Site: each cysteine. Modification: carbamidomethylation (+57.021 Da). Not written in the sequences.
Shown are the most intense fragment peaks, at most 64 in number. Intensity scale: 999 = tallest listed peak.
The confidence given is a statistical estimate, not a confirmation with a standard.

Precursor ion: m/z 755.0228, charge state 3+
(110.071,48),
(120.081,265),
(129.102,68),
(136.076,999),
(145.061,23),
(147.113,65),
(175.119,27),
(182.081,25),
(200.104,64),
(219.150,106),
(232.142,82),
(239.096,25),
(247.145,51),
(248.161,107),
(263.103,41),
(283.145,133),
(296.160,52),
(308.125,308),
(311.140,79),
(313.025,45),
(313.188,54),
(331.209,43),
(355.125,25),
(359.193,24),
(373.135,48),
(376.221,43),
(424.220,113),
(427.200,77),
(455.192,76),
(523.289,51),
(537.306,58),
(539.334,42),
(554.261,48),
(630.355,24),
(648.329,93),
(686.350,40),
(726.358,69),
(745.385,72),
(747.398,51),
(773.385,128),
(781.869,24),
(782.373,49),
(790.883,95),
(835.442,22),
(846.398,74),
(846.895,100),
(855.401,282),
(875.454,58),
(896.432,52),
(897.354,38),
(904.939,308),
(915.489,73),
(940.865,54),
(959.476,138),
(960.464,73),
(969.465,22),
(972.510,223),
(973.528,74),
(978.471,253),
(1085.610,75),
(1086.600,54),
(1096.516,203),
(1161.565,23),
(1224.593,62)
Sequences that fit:
1. SGYFVEENLQHWSYFQTK 99%
Modified residues: none
Elemental formula: C106H143N25O31
Error: +3.7 ppm
Intensity explained: 73%
Observed mass: 2262.047 Da
Identified fragments: 110.07 H immonium | 120.08 F immonium | 129.10 y1-H2O | 136.08 Y immonium | 145.06 b2 | 147.11 y1 | 219.15 internal FV-CO | 247.15 internal FV | 248.16 y2 | 283.15 internal YF-CO | 308.13 b3 | 311.14 internal YF | 355.13 internal EEN-H2O | 359.19 y3-NH3 | 373.14 internal EEN | 376.22 y3 | 427.20 a4 | 455.19 b4 | 523.29 y4 | 554.26 b5 | 686.35 y5 | 726.36 y11^2 | 773.39 y6 | 781.87 y12-H2O^2 | 782.37 y12-NH3^2 | 790.88 y12^2 | 846.40 y13-H2O^2 | 846.90 y13-NH3^2 | 855.40 y13^2 | 896.43 y14-NH3^2 | 904.94 y14^2 | 959.48 y7 | 969.47 y15-H2O^2 | 978.47 y15^2 | 1096.52 y8 | 1224.59 y9

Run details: This one is from Homo sapiens. For these spectra the fragmentation method was HCD.